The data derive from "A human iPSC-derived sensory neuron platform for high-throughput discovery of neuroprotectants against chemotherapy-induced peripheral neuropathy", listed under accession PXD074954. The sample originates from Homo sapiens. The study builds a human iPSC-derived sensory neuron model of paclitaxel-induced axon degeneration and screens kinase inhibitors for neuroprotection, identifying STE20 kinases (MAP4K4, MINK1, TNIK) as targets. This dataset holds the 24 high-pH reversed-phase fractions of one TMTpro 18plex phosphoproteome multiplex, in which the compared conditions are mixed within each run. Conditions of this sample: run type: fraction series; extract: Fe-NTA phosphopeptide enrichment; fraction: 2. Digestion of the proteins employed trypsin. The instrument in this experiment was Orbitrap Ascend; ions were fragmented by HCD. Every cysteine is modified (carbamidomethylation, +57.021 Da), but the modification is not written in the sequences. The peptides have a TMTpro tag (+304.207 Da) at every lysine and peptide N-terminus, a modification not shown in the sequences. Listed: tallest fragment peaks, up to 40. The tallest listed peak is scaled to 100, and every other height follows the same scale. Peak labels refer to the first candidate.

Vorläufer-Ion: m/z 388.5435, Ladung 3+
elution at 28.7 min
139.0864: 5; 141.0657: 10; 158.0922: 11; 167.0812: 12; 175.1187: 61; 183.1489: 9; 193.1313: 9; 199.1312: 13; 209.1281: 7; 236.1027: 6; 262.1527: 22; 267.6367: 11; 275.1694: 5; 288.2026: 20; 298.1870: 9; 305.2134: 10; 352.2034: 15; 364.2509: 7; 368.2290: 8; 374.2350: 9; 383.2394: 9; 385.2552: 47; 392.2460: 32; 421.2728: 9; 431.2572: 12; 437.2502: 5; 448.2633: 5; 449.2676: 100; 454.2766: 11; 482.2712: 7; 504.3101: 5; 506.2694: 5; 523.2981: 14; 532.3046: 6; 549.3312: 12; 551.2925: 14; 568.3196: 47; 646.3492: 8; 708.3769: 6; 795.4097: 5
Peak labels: y1 at 175.1187, y2 at 288.2026, y3 at 385.2552, y3²⁺ at 193.1313, y4 at 454.2766, y5 at 568.3196, b1 at 392.2460, b2 at 449.2676, y1-NH3 at 158.0922, y3-NH3 at 368.2290, y4-NH3 at 437.2502, y5-NH3 at 551.2925, y7-CH4SO at 708.3769, b2-H2O at 431.2572, b3-CH4SO at 532.3046, b4-CH4SO at 646.3492, a1 at 364.2509, a2 at 421.2728, S[Dehydrated]P-CO internal at 139.0864, S[Dehydrated]P internal at 167.0812, whole tag at 305.2134
Putative IDs:
#1 SGM[Oxidation]NS[Dehydrated]PLR (prob. 90%)
Error: -0.2 ppm; Explained intensity: 71%; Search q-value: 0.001; From protein: Zinc finger protein 148 (ZNF148, Q9UQR1); Position in protein: 661-668; Observed mass: 1162.609 Da; Stretches of unproven order: none